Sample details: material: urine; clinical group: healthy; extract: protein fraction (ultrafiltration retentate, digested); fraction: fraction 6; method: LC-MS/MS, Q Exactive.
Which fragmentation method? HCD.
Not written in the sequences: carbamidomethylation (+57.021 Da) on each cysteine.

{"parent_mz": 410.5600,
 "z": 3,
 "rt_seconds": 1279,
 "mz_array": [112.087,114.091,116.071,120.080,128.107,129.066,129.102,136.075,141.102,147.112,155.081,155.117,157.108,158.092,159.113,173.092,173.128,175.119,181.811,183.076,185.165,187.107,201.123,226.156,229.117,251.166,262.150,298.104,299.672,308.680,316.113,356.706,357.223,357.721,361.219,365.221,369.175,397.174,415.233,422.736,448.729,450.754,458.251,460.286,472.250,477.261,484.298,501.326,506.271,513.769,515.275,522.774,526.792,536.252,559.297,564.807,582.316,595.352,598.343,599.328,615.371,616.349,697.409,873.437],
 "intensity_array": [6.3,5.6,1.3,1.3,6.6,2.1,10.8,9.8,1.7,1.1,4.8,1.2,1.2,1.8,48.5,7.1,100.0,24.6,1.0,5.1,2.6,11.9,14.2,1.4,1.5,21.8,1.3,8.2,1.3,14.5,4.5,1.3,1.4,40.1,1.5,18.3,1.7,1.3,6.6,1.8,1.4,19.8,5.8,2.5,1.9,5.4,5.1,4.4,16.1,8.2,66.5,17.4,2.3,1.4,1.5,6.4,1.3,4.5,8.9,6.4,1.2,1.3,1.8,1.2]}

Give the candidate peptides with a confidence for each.
TVEADVNGLRR
Reliability: firm, 99%
Could also be: none

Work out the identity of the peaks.
immonium R-NH3 = 112.087, y1-H2O = 157.108, y1-NH3 = 158.092, a2 = 173.128, y1 = 175.119, b2 = 201.123, VE internal = 229.117, y4^2 = 251.166, EAD-H2O internal = 298.104, y5-NH3^2 = 299.672, EAD internal = 316.113, y6^2 = 357.721, y7^2 = 415.233, y8^2 = 450.754, y4-NH3 = 484.298, y4 = 501.326, y9-H2O^2 = 506.271, y9^2 = 515.275, y10^2 = 564.807, y5-NH3 = 598.343, y5 = 615.371, y6-NH3 = 697.409

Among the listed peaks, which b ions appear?
b2.

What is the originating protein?
Keratin, type I cytoskeletal 16 (KRT16, P08779), residues 215 to 225.

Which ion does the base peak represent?
You are looking at a2 at m/z 173.128, which corresponds to the first 2 residues (TV), charge 1+, minus CO.